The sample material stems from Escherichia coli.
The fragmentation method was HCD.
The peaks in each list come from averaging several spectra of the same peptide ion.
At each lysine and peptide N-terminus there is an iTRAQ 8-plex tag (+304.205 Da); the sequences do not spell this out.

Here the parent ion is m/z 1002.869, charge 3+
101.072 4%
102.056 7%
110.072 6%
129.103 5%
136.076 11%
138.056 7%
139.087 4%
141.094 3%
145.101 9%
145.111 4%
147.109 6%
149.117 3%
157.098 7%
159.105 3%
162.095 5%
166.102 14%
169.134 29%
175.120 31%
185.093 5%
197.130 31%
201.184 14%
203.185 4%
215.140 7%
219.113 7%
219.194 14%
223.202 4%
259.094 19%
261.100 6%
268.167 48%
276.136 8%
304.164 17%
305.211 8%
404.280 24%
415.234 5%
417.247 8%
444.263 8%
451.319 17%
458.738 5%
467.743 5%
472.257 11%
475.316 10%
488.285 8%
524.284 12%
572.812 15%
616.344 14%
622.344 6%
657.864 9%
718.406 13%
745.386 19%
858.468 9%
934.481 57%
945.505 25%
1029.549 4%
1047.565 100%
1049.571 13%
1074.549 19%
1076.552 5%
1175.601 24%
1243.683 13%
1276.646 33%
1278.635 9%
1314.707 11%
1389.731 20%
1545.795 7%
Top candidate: VAQDSEIPVAFGVLTTESIEQAIER
Match probability: 99%
Lower-ranked matches: nothing close
Modifications: only the fixed ones
Chemical formula: C125[13C]7H216N33[15N]O45
Monoisotopic mass: 3005.5864 Da
Backbone bonds with an ion: 20 of 24
From protein: 6,7-dimethyl-8-ribityllumazine synthase (ribE, P61714)
Protein positions: 104-128
Labelled peaks: 175.120 [y1], 304.164 [y2], 417.247 [y3], 488.285 [y4], 616.344 [y5], 745.386 [y6], 858.468 [y7], 945.505 [y8], 1074.549 [y9], 1175.601 [y10], 1276.646 [y11], 1389.731 [y12], 1545.795 [y14], 404.280 [b1], 475.316 [b2], 718.406 [b4], 934.481 [b6], 1047.565 [b7], 1243.683 [b9], 1314.707 [b10], 1029.549 [b7-H2O], 129.103 [internal-GV-CO], 157.098 [internal-GV], 169.134 [internal-PV-CO], 197.130 [internal-PV], 215.140 [internal-LT], 219.113 [internal-AF], 268.167 [internal-PVA], 276.136 [internal-AFG], 415.234 [internal-PVAF], 472.257 [internal-PVAFG], 101.072 [imm Q], 102.056 [imm E], 305.211 [whole tag]